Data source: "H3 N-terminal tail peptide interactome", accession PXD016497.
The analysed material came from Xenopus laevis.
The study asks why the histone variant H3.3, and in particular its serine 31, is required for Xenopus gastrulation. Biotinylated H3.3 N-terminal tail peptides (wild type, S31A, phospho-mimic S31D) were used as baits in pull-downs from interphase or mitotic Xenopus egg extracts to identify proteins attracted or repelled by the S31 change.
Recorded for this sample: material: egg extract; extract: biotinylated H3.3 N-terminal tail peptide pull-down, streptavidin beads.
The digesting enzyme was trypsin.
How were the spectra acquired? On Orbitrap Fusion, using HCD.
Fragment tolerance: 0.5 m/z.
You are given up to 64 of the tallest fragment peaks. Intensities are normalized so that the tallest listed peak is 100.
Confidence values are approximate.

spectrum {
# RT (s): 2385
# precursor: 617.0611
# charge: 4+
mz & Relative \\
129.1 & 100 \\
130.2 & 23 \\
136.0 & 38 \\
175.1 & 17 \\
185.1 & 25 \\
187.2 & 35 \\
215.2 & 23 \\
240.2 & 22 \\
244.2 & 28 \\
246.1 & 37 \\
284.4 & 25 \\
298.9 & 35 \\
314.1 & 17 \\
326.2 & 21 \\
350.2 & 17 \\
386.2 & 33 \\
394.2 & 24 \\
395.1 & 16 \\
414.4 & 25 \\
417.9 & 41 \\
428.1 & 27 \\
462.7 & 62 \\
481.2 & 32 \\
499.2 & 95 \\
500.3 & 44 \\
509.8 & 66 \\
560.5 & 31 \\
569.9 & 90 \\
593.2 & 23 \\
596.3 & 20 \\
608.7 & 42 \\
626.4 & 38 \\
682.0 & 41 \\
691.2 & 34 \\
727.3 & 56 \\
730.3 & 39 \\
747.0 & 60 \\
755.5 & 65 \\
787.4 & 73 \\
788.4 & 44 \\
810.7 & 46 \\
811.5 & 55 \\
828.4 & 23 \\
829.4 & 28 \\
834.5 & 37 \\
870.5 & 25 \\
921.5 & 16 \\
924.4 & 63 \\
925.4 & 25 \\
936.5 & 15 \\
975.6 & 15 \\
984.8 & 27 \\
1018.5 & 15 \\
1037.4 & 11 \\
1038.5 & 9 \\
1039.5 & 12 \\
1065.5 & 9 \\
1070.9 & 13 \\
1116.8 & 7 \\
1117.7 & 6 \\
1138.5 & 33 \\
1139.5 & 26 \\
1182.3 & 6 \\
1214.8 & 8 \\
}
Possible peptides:
  AGEKIPMTQEEITLHGHAFEAR 0.99
Formula: C107H169N31O34S | Precursor mass error: -0.6 ppm | Matched intensity: 56% | Bonds covered: 17 of 21 | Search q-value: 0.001 | Neutral mass: 2464.215 Da | Specificity: one end was not made by the enzyme | Order taken from the database: A1-G2, E3-K4, A18-E20
Peaks accounted for: 175.1 [y1], 246.1 [y2], 593.2 [y5], 730.3 [y6], 787.4 [y7], 394.2 [y7++], 924.4 [y8], 462.7 [y8++], 1037.4 [y9], 1138.5 [y10], 569.9 [y10++], 626.4 [y11++], 417.9 [y11+++], 691.2 [y12++], 755.5 [y13++], 129.1 [b2], 386.2 [b4], 499.2 [b5], 596.3 [b6], 298.9 [b6++], 727.3 [b7], 828.4 [b8], 560.5 [b15+++], 481.2 [b5-H2O], 788.4 [y7 isotope], 925.4 [y8 isotope], 1038.5 [y9 isotope], 1139.5 [y10 isotope]